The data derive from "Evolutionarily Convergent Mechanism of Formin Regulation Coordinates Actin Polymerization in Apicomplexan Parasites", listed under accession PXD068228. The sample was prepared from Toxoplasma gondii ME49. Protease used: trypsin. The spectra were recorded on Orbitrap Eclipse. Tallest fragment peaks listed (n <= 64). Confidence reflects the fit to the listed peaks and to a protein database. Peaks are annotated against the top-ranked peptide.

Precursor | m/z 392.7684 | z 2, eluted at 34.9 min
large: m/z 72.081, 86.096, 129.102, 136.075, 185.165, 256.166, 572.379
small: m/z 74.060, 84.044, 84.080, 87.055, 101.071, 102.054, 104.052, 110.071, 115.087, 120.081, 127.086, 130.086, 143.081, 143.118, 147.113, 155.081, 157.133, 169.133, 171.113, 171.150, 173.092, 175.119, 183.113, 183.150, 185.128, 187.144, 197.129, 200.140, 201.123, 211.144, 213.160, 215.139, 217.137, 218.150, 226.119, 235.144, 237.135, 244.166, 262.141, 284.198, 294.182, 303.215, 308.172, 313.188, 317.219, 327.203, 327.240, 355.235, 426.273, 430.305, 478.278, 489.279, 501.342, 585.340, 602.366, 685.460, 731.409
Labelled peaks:
147.113 → y1 +K
218.150 → y2 +A
317.219 → y3 +V
430.305 → y4 +L
501.342 → y5 +A
572.379 → y6 +A
685.460 → y7 +I
213.160 → b2 +VI
284.198 → b3 +A
355.235 → b4 +A
129.102 → y1-H2O
130.086 → y1-NH3
200.140 → y2-H2O
201.123 → y2-NH3
185.165 → a2
327.240 → a4
115.087 → internal-AA-CO
143.081 → internal-AA
143.118 → internal-VA-CO
157.133 → internal-IA-CO
171.113 → internal-VA
185.128 → internal-IA
256.166 → internal-IAA
72.081 → imm. V
84.080 → imm. K-NH3
86.096 → imm. L/I
Ranked matches:
1. VIAALVAK, firm
Precursor error: +0.5 ppm
Matched intensity: 67%
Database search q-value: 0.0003
Protein: RNA helicase (TGME49_259220, S8GLJ5)
Location: 766-773
Species: Toxoplasma gondii
Neutral mass: 783.522 Da